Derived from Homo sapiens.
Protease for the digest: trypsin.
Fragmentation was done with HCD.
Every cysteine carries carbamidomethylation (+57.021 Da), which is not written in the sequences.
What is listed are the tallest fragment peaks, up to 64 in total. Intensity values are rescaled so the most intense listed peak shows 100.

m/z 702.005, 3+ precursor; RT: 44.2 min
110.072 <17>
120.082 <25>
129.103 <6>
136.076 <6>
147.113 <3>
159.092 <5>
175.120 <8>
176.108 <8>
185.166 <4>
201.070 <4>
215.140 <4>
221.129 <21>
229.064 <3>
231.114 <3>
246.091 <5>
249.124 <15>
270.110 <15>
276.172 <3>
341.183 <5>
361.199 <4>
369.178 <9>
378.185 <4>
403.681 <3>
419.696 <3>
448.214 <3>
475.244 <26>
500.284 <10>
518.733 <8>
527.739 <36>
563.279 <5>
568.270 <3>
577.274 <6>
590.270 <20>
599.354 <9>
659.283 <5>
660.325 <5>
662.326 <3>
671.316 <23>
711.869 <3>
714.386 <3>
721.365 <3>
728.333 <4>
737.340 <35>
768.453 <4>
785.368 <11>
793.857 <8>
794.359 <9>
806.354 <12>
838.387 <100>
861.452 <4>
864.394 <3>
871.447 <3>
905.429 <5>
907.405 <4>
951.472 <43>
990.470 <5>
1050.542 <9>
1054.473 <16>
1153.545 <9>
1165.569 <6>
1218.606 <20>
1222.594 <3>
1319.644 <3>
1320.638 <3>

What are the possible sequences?
1) FTFKM[+15.9949]NPGDVITFDNWR | confident, 99%

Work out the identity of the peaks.
mz,ion
120.082,imm(F)
159.092,imm(W)
175.120,y1
215.140,internal-IT
221.129,a2
231.114,b2-18
249.124,b2
270.110,internal-PGD
276.172,internal-FK
361.199,y2
369.178,internal-PGDV
378.185,b3-18
419.696,y6^2+
475.244,y3
518.733,b9-18^2+
527.739,b9^2+
568.270,b10-18^2+
577.274,b10^2+
590.270,y4
660.325,y11^2+
721.365,b6-64
737.340,y5
785.368,b6
838.387,y6
951.472,y7
990.470,b9-64
1050.542,y8
1054.473,b9
1153.545,b10
1165.569,y9
1222.594,y10
1319.644,y11
1320.638,y11 isotope

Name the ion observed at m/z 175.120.
m/z: 175.120 | Ion: y1 | Description: the last residue (R), charge 1+